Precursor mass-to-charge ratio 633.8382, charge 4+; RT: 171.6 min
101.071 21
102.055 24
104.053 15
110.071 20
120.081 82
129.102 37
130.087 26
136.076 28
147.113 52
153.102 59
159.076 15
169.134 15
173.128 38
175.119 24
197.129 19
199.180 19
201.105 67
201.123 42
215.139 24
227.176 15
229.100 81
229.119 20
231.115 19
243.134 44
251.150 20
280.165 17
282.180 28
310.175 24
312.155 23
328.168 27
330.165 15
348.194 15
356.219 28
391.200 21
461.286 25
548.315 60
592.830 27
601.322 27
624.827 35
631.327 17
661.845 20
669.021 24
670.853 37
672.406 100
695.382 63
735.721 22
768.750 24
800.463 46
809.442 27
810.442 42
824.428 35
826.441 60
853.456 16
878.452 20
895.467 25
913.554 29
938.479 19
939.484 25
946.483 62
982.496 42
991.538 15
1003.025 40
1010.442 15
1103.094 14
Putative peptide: PMVSLLGSGRPTGSPLSAEFSGTRK (prob. 99%)
PTMs: none | Formula: C109H182N32O35S | Precursor error: +2.8 ppm | Share of listed intensity explained: 55% | Cleavages seen: 12 of 24 | From protein: Tensin-3 (TNS3, Q68CZ2) | Protein positions: 956-980 | Order not shown by the fragments: P1-M2, S4-L5, G7-S14, P15-L16, G22-R24
Fragment matches: 147.113 y1, 461.286 y4, 548.315 y5, 695.382 y6, 348.194 y6++, 824.428 y7, 895.467 y8, 982.496 y9, 946.483 y19++, 631.327 y19+++, 1003.025 y20++, 669.021 y20+++, 1103.094 y22++, 735.721 y22+++, 768.750 y23+++, 229.100 b2, 328.168 b3, 670.853 b14++, 129.102 y1-H2O, 130.087 y1-NH3, 661.845 b14-H2O++, 810.442 b17-H2O++, 201.105 a2, 159.076 int TG, 173.128 int SL-CO, 199.180 int LL-CO, 201.123 int SL, 227.176 int LL, 231.115 int MV, 102.055 immonium E, 104.053 immonium M, 120.081 immonium F

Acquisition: The specimen is from Homo sapiens. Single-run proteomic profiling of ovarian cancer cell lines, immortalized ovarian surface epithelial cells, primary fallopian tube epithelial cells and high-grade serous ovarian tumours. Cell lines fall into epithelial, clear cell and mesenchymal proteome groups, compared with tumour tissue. Conditions of this sample: material: cell line; strain: DOV13. Digestion: trypsin. Fragmentation by HCD.